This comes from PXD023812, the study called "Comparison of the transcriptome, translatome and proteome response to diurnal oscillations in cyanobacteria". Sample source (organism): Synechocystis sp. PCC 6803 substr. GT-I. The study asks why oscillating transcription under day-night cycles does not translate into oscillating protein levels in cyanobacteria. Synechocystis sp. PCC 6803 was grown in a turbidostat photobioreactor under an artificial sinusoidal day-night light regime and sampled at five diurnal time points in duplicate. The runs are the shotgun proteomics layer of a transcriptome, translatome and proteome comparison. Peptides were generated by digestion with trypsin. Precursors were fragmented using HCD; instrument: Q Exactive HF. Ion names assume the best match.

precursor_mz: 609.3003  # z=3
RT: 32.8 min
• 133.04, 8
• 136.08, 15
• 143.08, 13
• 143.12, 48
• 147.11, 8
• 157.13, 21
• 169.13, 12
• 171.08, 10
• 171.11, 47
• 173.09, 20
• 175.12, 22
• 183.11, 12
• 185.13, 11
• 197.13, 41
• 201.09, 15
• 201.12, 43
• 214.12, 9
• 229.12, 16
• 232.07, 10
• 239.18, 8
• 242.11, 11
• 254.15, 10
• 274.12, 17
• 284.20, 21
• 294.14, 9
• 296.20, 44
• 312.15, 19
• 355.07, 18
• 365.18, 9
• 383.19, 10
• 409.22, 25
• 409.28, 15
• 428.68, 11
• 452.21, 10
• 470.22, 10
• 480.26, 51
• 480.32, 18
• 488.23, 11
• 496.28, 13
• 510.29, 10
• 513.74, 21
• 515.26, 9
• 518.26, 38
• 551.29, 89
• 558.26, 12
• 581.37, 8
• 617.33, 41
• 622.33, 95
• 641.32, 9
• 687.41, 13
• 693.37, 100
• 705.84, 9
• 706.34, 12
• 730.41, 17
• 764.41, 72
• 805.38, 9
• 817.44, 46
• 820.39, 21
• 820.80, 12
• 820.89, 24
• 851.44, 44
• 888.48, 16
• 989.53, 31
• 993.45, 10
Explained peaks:
133.04,immonium C(cam)
136.08,immonium Y
143.08,AA internal
143.12,a2
171.11,b2
175.12,y1
214.12,AAA internal
232.07,C[Carbamidomethyl]A internal
274.12,IC[Carbamidomethyl] internal
284.20,b3
409.22,y3
480.26,y4
515.26,b5
551.29,y5
622.33,y6
693.37,y7
764.41,y8
851.44,y9
Leading candidate: AVIC[Carbamidomethyl]ASTGNTSAAAAAYAR
Confidence: 99%
Other candidates: none in contention
PTMs: carbamidomethylation on C4; Elemental formula: C75H124N24O27S; Error: +0.1 ppm; Share of listed intensity explained: 47%; Cleavages seen: 11 of 18; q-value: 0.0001; Observed mass: 1824.879 Da
Another precursor seems to contribute: EVTASLVGADAGK/2 at m/z 609.32, with y1 147.11, b2 229.12, y6 518.26, y7 617.33, y8 730.41, y9 817.44, y10 888.48, y11 989.53